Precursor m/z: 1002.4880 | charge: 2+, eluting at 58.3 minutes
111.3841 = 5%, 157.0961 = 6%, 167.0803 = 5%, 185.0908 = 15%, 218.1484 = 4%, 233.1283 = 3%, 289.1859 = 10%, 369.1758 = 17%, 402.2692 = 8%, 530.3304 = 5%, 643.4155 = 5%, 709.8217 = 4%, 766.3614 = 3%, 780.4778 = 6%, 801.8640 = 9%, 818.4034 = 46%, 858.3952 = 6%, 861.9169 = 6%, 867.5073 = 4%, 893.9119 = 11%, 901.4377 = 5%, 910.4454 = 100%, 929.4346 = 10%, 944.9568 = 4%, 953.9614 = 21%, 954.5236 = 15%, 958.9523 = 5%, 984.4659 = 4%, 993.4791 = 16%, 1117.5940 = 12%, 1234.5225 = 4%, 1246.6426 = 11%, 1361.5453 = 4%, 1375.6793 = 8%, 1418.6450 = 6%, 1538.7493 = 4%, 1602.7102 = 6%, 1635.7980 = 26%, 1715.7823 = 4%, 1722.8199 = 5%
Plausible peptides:
  PSPSPYEEYSSHLQLAAK: 0.99
Mods: none | Monoisotopic mass: 2002.9636 Da | Precursor error: -1.1 ppm | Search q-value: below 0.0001 | Protein: Small ribosomal subunit protein uS5 (FGENESH: predicted gene_3.548, A0A061AXW8) | Protein positions: 238-255 | Protein's organism: Rhodotorula toruloides | Measured neutral mass: 2002.961 Da | Specificity: one end was not made by the enzyme | Residues whose order the peaks leave open: none
What each peak is:
a2 157.10
b2-H2O 167.08
b2 185.09
y2 218.15
y3 289.19
b4 369.18
y4 402.27
y5 530.33
y6 643.42
y7 780.48
b14²⁺ 801.86
y14²⁺ 818.40
b15²⁺ 858.40
y15²⁺ 861.92
y8 867.51
b16²⁺ 893.91
y16-H2O²⁺ 901.44
y16²⁺ 910.45
b17²⁺ 929.43
y17-H2O²⁺ 944.96
y17²⁺ 953.96
y9 954.52
prec-H2O²⁺ 993.48
y10 1117.59
y11 1246.64
b12 1361.55
y12 1375.68
y13 1538.75
b14 1602.71
y14 1635.80
b15 1715.78
y15 1722.82

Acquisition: The study's record names Yarrowia lipolytica and Rhodotorula toruloides. Conditions of this sample: strain: IFO0880; material: cells; method: label-free data-dependent acquisition, Orbitrap Fusion Lumos. enzyme=trypsin. Fragmentation used: HCD.